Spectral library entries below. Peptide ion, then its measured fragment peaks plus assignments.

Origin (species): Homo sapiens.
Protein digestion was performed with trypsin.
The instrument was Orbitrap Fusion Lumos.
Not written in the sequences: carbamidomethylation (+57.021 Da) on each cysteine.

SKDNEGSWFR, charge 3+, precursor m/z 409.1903
120.080; 0.194 "imm(F)" | 129.102; 0.670 | 130.050; 0.076
130.065; 0.111 | 130.086; 0.065 | 132.080; 0.054
147.112; 0.129 | 156.076; 0.109 | 158.092; 0.097 "y_1-NH3"
159.076; 0.070 | 159.091; 0.598 "imm(W)" | 170.060; 0.078
175.119; 0.764 "y_1" | 183.112; 0.109 | 187.087; 0.063
190.097; 0.061 | 199.180; 0.172 | 209.103; 0.081
211.086; 0.117 | 216.134; 0.123 "b_2" | 228.134; 0.062
230.077; 0.109 "internal DN" | 245.125; 0.063 | 246.123; 0.328 "y_3-NH3++"
269.161; 0.061 | 270.107; 0.064 | 274.118; 0.087 "internal SW"
280.140; 0.112 | 284.622; 0.071 | 290.145; 0.108
305.161; 0.187 "y_2-NH3" | 313.149; 0.061 "b_3-H2O" | 322.187; 1.000 "y_2"
331.160; 0.078 "b_3" | 333.191; 0.077 | 341.146; 0.059
386.165; 0.062 | 391.209; 0.126 | 392.191; 0.101
400.182; 0.069 | 405.172; 0.067 | 411.181; 0.086
428.176; 0.097 "b_4-NH3" | 445.204; 0.166 "b_4" | 458.235; 0.063
482.216; 0.079 | 491.240; 0.073 "y_3-NH3" | 499.238; 0.063
508.265; 0.791 "y_3" | 519.256; 0.136 | 577.290; 0.054 "y_4-H2O"
589.274; 0.129 | 590.278; 0.291 | 591.259; 0.224
595.297; 0.547 "y_4" | 618.319; 0.063 | 631.269; 0.069 "b_6"
634.307; 0.225 "y_5-H2O" | 652.318; 0.384 "y_5" | 688.268; 0.092
703.362; 0.095 | 704.328; 0.091 | 705.298; 0.152
763.349; 0.088 "y_6-H2O"
Reliability: 0.99

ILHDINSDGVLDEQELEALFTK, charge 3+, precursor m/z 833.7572
184.152; 0.110 | 201.124; 0.122 "internal DI-CO" | 217.082; 0.160
229.117; 0.207 "internal DI" | 248.160; 0.521 "y_2" | 258.107; 0.160 "internal EQ"
314.169; 0.162 "internal LEA" | 358.160; 0.195 "internal LDE" | 364.235; 0.190 "b_3"
395.228; 0.369 "y_3" | 446.213; 0.132 "b_8-NH3++" | 451.926; 0.114
479.261; 0.412 "b_4" | 508.313; 0.342 "y_4" | 579.347; 0.332 "y_5"
592.345; 0.143 "b_5" | 706.384; 0.237 "b_6" | 707.401; 0.128
708.392; 0.319 "y_6" | 710.178; 0.134 | 757.167; 0.167
821.470; 0.346 "y_7" | 884.204; 0.139 | 908.446; 0.177 "b_8"
950.518; 0.479 "y_8" | 951.499; 0.177 | 965.467; 1.000 "b_9"
1036.549; 0.229 | 1037.509; 0.169 | 1046.515; 0.146
1064.537; 0.896 "b_10" | 1078.561; 0.237 | 1079.579; 0.246
1177.622; 0.190 "b_11" | 1207.623; 0.205 "y_10" | 1322.653; 0.260 "y_11"
1938.211; 0.148
Reliability: 0.99

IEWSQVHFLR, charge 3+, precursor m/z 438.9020
120.080; 0.649 "imm(F)" | 129.066; 0.085 | 129.102; 0.224
130.065; 0.166 | 130.086; 0.076 | 132.080; 0.076
136.075; 0.269 | 147.112; 0.245 | 149.693; 0.070
157.060; 0.098 | 159.091; 0.463 "imm(W)" | 159.843; 0.069
169.133; 0.168 | 170.060; 0.103 | 171.076; 0.090
172.108; 0.137 | 175.118; 0.305 "y_1" | 178.194; 0.311
183.149; 0.094 | 183.736; 0.069 | 197.128; 0.167
199.180; 0.212 | 200.139; 0.102 | 215.139; 0.343 "a_2"
216.098; 0.165 | 217.081; 0.097 | 221.127; 0.079
226.155; 0.142 | 228.182; 0.164 | 243.134; 0.192 "b_2"
244.165; 0.579 | 253.091; 0.138 | 256.176; 0.309
256.475; 0.069 | 276.135; 0.084 | 288.136; 0.100
288.201; 0.158 "y_2" | 321.876; 0.072 | 332.107; 0.093
375.250; 0.496 | 391.228; 0.080 | 400.165; 0.097
403.245; 1.000 | 410.197; 0.081 | 411.235; 0.195
435.271; 0.232 "y_3" | 443.747; 0.178 "y_7++" | 453.708; 0.075
470.282; 0.068 | 488.335; 0.197 | 515.183; 0.120
516.328; 0.227 | 528.277; 0.232 "y_8-NH3++" | 572.330; 0.544 "y_4"
621.270; 0.094 | 630.213; 0.121 | 650.345; 0.266
671.396; 0.361 "y_5" | 731.259; 0.176 | 758.340; 0.092
799.455; 0.141 "y_6" | 862.304; 0.161 | 886.489; 0.661 "y_7"
1262.211; 0.083
Reliability: 0.99

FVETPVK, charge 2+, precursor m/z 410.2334
120.080; 1.000 "imm(F)" | 129.102; 0.051 "y_1-H2O" | 130.086; 0.050 "y_1-NH3"
147.113; 0.137 "y_1" | 169.133; 0.083 "internal PV-CO" | 175.119; 0.012
185.092; 0.012 | 197.128; 0.074 "internal PV" | 199.107; 0.012 "internal TP"
201.123; 0.011 "internal VE-CO" | 213.087; 0.021 "internal ET-H2O" | 215.139; 0.011
219.149; 0.684 "a_2" | 229.118; 0.023 "internal VE" | 231.098; 0.011 "internal ET"
246.181; 0.039 "y_2" | 247.144; 0.092 "b_2" | 292.129; 0.016
298.176; 0.021 "internal TPV" | 310.140; 0.053 | 325.224; 0.027 "y_3-H2O"
330.166; 0.016 "internal VET" | 343.234; 0.496 "y_3" | 381.213; 0.019
383.193; 0.011 | 399.224; 0.012 | 400.255; 0.020
426.271; 0.026 "y_4-H2O" | 427.219; 0.018 "internal VETP" | 444.282; 0.163 "y_4"
475.287; 0.013 | 477.235; 0.014 "b_4" | 537.303; 0.060
555.313; 0.197 "y_5-H2O" | 573.324; 0.388 "y_5" | 654.381; 0.029 "y_6-H2O"
672.392; 0.246 "y_6"
Reliability: 0.99